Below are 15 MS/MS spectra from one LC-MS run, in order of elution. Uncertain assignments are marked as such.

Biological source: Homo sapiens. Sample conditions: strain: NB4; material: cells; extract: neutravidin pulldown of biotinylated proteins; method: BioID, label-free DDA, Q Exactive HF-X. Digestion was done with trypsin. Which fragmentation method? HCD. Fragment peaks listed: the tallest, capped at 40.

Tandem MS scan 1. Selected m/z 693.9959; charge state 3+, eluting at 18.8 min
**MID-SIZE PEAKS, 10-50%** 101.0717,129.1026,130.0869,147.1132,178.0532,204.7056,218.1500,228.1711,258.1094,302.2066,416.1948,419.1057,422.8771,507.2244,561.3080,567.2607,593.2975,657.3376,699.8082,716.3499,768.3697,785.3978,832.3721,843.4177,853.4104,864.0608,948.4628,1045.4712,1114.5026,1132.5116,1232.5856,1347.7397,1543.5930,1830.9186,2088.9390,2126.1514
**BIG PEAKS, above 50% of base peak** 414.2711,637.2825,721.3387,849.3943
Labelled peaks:
721.3387	y6
849.3943	y7
414.2711	y4
129.1026	y1-H2O
832.3721	y7-NH3
218.1500	y2
1114.5026	b10-H2O
785.3978	y7-CH4SO
657.3376	y6-CH4SO
1132.5116	b10
1045.4712	b9
101.0717	imm(Q)
228.1711	b2
147.1132	y1
561.3080	y5
843.4177	b7
130.0869	y1-NH3
258.1094	internal EQ
948.4628	y8
First choice: VKTEQQESDSVQC[+57.0215]M[+15.9949]PVAK
Reliability: 99%
Modified residues: carbamidomethylation on C13 and oxidation on M14 | Explained intensity: 58% | Bonds covered: 10 of 17

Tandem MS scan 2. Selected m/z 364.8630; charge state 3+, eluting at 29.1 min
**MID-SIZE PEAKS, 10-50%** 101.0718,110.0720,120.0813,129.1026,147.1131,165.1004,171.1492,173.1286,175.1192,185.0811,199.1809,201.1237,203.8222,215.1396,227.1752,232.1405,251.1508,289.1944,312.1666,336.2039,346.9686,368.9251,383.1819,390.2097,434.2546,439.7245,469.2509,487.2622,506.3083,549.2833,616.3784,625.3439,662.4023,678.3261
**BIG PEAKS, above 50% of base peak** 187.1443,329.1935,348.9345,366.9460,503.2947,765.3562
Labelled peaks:
187.1443	a2
765.3562	y6
383.1819	y6^2+
439.7245	y7^2+
434.2546	y3
549.2833	y4
487.2622	y8-H2O^2+
678.3261	y5
129.1026	y1-H2O
215.1396	b2
147.1131	y1
First choice: TLLSEDMRK
Reliability: 99%
Modified residues: none | Explained intensity: 29% | Bonds covered: 6 of 8
Likely co-fragmented peptide: VVHLGVGTPGR (3+), giving y1 175.1192, y2 232.1405, y3 329.1935, b3 336.2039, b5 506.3083, b7 662.4023

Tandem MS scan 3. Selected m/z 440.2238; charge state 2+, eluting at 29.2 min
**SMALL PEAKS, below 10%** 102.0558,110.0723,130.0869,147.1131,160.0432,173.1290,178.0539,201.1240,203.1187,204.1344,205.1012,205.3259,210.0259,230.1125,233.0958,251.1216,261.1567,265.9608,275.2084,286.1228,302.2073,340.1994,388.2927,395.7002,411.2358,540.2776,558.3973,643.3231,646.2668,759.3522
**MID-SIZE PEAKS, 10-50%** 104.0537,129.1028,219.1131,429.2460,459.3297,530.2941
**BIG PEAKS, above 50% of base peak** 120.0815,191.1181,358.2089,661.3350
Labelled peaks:
191.1181	a2
358.2089	y4
120.0815	imm(F)
661.3350	y7
530.2941	y6
219.1131	b2
129.1028	y1-H2O
429.2460	y5
104.0537	imm(M)
643.3231	y7-H2O
147.1131	y1
340.1994	y4-H2O
204.1344	y2
130.0869	y1-NH3
261.1567	y3
395.7002	y8-H2O^2+
233.0958	internal MT
205.1012	internal MT-CO
First choice: AFMTAPGGK
Reliability: 99%
Modified residues: none | Explained intensity: 83% | Bonds covered: 7 of 8
Likely co-fragmented peptide: DKDTGELVALKK (3+), giving y2 275.2084, y3 388.2927, y4 459.3297, y5 558.3973, b6 646.2668, b7 759.3522

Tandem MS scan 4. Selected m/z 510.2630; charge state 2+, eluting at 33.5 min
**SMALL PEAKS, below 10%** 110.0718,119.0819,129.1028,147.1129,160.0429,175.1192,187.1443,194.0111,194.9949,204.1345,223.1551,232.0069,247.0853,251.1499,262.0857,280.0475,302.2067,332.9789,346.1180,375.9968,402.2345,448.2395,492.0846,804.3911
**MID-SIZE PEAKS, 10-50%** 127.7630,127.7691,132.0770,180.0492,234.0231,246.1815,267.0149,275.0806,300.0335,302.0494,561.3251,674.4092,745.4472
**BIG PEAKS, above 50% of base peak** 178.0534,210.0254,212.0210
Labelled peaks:
745.4472	y7
561.3251	y5
674.4092	y6
275.0806	b2
246.1815	y2
448.2395	y4
346.1180	b3
147.1129	y1
129.1028	y1-H2O
247.0853	a2
First choice: NC[+57.0215]AIISDVK
Reliability: 99%
Modified residues: carbamidomethylation on C2 | Explained intensity: 16% | Bonds covered: 6 of 8

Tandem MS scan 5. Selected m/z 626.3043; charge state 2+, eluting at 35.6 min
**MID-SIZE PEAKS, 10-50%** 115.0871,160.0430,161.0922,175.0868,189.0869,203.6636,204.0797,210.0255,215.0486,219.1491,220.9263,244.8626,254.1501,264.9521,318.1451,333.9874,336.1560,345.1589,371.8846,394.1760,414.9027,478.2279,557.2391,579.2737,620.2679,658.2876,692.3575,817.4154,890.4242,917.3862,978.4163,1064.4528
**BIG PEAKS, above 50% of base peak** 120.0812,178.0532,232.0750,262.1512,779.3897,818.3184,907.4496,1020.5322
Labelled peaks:
779.3897	y7
232.0750	b2
1020.5322	y9
907.4496	y8
262.1512	y2
579.2737	y5
692.3575	y6
345.1589	b3
204.0797	a2
890.4242	y8-NH3
478.2279	y4
First choice: AC[+57.0215]LQSLTTDSR
Reliability: 99%
Modified residues: carbamidomethylation on C2 | Explained intensity: 45% | Bonds covered: 7 of 10

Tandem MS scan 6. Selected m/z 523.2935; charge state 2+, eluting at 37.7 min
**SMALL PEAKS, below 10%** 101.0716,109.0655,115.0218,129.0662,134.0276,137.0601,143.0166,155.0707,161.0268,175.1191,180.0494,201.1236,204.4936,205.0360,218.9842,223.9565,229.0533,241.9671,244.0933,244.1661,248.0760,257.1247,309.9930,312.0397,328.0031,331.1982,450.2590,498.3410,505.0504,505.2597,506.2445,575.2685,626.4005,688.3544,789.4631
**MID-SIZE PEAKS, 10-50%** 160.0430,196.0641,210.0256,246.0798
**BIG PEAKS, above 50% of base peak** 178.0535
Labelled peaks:
498.3410	y4
789.4631	y6
101.0716	a2
626.4005	y5
129.0662	b2
175.1191	y1
257.1247	b3
First choice: GAQYQPILR
Reliability: 90%
Modified residues: none | Explained intensity: 11% | Bonds covered: 5 of 8
Likely co-fragmented peptide: AGDLLEDSPK (2+), giving b3 244.0933, y2 244.1661, y3 331.1982, y5 575.2685, y6 688.3544

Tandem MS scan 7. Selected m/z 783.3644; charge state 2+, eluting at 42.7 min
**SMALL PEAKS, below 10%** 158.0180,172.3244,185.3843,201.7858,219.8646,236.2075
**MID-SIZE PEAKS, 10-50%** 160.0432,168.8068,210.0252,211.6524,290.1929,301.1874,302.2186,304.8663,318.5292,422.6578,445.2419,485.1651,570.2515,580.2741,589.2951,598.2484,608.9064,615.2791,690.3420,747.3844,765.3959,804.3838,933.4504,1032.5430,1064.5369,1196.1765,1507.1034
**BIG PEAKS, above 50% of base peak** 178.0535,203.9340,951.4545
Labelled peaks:
951.4545	y10
804.3838	y9
1064.5369	y11
690.3420	y8
485.1651	b5-NH3
589.2951	y7
598.2484	b6-NH3
445.2419	y5
933.4504	y10-H2O
615.2791	b6
301.1874	y3
First choice: ADSNNLFNTGSSGPGK
Reliability: 90%
Modified residues: none | Explained intensity: 44% | Bonds covered: 7 of 15

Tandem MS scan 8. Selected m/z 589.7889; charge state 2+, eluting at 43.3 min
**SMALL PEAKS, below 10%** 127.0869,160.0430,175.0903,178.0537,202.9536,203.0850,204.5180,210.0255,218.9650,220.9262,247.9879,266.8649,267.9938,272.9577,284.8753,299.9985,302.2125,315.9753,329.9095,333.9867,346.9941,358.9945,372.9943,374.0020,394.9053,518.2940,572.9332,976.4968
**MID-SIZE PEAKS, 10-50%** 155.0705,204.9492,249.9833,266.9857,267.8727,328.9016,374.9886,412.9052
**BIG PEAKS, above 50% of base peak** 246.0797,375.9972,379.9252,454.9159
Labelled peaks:
175.0903	a2
976.4968	y8
518.2940	y4
203.0850	b2
First choice: AMETEVLETR
Reliability: 60%

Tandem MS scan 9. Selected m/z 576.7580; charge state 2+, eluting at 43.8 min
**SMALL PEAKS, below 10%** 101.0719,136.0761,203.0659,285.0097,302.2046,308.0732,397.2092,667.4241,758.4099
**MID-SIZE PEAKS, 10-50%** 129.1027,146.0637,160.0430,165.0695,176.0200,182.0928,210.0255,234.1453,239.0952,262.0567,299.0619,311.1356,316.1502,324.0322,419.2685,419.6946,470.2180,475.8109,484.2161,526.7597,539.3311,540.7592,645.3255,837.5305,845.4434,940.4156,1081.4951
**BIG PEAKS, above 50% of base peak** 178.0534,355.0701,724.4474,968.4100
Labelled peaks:
129.1027	y1-H2O
234.1453	y2
845.4434	y7
645.3255	y5
397.2092	y3
136.0761	imm(Y)
308.0732	b2
758.4099	y6
First choice: M[+15.9949]C[+57.0215]SLTFYSK
Reliability: 90%
Modified residues: oxidation on M1 and carbamidomethylation on C2 | Explained intensity: 12% | Bonds covered: 5 of 8

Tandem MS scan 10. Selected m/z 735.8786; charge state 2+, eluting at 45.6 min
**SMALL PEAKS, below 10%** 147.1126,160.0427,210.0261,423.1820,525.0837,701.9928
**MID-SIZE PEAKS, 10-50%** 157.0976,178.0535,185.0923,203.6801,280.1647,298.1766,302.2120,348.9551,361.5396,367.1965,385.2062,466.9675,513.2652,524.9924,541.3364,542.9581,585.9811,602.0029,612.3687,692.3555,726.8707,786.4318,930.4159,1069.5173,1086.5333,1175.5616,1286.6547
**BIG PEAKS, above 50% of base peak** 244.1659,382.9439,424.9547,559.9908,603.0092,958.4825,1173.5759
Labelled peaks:
244.1659	y2
1173.5759	y12
958.4825	y10
185.0923	b2
298.1766	b3
541.3364	y5
157.0976	a2
1086.5333	y11
385.2062	b4
692.3555	y14^2+
280.1647	b3-H2O
1286.6547	y13
367.1965	b4-H2O
786.4318	y8
930.4159	b10
726.8707	p-H2O^2+
1069.5173	y11-NH3
612.3687	y6
513.2652	b5
147.1126	y1
First choice: SPLSQGDSSAPSLPK
Reliability: 99%
Modified residues: none | Explained intensity: 47% | Bonds covered: 10 of 14

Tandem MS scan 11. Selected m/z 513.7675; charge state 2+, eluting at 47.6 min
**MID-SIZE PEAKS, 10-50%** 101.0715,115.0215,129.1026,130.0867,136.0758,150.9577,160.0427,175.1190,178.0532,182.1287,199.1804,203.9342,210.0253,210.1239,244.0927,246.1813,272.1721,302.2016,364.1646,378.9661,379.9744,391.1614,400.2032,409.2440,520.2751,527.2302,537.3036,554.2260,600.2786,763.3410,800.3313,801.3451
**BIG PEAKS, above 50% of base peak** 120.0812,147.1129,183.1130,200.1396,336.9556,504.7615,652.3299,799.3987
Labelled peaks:
120.0812	imm(F)
799.3987	y6
200.1396	a2
147.1129	y1
504.7615	p-H2O^2+
652.3299	y5
136.0758	imm(Y)
129.1026	y1-H2O
600.2786	b5-H2O
130.0867	y1-NH3
246.1813	y2
537.3036	y4
763.3410	b6-H2O
391.1614	internal FDQ
554.2260	internal FDQY
244.0927	internal DQ
409.2440	y3
210.1239	b2-H2O
101.0715	a1
400.2032	y6^2+
520.2751	y4-NH3
First choice: QVFDQYVK
Reliability: 99%
Modified residues: none | Explained intensity: 55% | Bonds covered: 6 of 7

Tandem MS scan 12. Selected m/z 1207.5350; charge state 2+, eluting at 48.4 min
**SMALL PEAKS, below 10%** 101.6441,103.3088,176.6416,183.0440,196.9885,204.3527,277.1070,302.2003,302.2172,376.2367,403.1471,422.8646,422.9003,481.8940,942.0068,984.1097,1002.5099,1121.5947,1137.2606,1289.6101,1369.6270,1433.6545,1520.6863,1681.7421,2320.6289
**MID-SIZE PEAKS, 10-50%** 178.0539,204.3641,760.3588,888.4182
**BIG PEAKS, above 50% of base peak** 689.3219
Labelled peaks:
689.3219	y7
760.3588	y8
888.4182	y9
1289.6101	y13
1433.6545	y15
1520.6863	y16
403.1471	internal SGEE
First choice: LASGEEFC[+57.0215]SGSSSNLQAPGGSSER
Reliability: 90%
Modified residues: carbamidomethylation on C8 | Explained intensity: 57% | Bonds covered: 6 of 23

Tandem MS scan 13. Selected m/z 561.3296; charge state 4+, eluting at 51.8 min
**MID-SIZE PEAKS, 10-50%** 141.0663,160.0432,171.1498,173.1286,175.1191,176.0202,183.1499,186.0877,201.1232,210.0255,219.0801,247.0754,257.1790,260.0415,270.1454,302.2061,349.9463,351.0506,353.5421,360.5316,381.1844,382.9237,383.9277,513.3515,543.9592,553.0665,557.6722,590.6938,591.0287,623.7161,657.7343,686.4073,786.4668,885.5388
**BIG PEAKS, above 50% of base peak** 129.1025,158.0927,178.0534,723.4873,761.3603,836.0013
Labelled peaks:
723.4873	y6
158.0927	a2
836.0013	y14^2+
786.4668	y13^2+
513.3515	y4
885.5388	y15^2+
186.0877	b2
686.4073	y18^3+
591.0287	y15^3+ iso1
623.7161	y16^3+
175.1191	y1
557.6722	y14^3+
590.6938	y15^3+
173.1286	internal TV-CO
201.1232	internal TV
257.1790	y4^2+
First choice: NASTVVVSDKYNLKPIPLKR
Reliability: 90%
Modified residues: none | Explained intensity: 52% | Bonds covered: 8 of 19

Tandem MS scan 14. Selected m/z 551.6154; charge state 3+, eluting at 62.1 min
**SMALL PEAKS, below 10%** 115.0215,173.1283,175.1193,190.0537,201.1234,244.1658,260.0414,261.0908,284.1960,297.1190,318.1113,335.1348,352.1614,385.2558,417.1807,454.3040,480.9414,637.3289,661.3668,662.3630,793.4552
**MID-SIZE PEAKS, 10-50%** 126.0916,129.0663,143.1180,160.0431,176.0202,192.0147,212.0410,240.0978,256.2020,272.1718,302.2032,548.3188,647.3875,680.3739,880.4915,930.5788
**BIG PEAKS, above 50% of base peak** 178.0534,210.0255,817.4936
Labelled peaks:
880.4915	y8
680.3739	y6
240.0978	b2-H2O
244.1658	y2
297.1190	b3-H2O
662.3630	y6-H2O
793.4552	y7
First choice: EQGMEVVSIEGIHPK
Reliability: 90%
Modified residues: none | Explained intensity: 12% | Bonds covered: 4 of 14

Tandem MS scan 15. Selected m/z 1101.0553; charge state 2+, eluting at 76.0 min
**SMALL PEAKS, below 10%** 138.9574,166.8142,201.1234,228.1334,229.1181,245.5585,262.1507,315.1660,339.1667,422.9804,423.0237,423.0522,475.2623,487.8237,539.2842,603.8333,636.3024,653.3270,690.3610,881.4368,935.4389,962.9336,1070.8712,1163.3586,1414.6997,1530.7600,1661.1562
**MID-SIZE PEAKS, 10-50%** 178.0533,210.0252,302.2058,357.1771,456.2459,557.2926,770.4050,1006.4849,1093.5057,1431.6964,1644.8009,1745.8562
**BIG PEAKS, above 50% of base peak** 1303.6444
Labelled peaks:
1303.6444	y13
1431.6964	y14
357.1771	b3
770.4050	b7
1093.5057	y11
456.2459	b4
1745.8562	y17
557.2926	b5
1644.8009	y16
881.4368	b8-NH3
201.1234	a2
229.1181	b2
1530.7600	y15
653.3270	b6-H2O
262.1507	y2
539.2842	b5-H2O
935.4389	y9
475.2623	y5
315.1660	internal VTN
228.1334	internal QV
339.1667	b3-H2O
First choice: DLQVTNVQPLSANMSQGGVSR
Reliability: 99%
Modified residues: none | Explained intensity: 64% | Bonds covered: 11 of 20